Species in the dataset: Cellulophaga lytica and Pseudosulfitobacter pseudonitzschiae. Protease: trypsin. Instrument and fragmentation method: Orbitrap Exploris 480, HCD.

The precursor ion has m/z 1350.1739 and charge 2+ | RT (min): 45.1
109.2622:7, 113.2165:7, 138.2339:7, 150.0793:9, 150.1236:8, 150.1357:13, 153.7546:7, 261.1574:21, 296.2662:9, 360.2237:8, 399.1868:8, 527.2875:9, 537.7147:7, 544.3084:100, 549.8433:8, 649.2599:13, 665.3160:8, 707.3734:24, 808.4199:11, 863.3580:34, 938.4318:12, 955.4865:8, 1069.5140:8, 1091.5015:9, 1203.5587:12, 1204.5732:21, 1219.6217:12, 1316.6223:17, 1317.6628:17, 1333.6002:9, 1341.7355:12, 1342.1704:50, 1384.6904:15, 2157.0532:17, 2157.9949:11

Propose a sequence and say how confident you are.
{"FDRDDVDNLLLSNLNFTYPSVNK": "firm"}

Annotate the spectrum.
261.1574 y2 | 360.2237 y3 | 527.2875 y5-NH3 | 544.3084 y5 | 649.2599 b5 | 707.3734 y6 | 808.4199 y7 | 863.3580 b7 | 955.4865 y8 | 1069.5140 y9 | 1203.5587 b10 | 1316.6223 b11

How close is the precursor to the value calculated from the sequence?
From the calculated m/z, 1350.1692, an error of +3.5 ppm follows.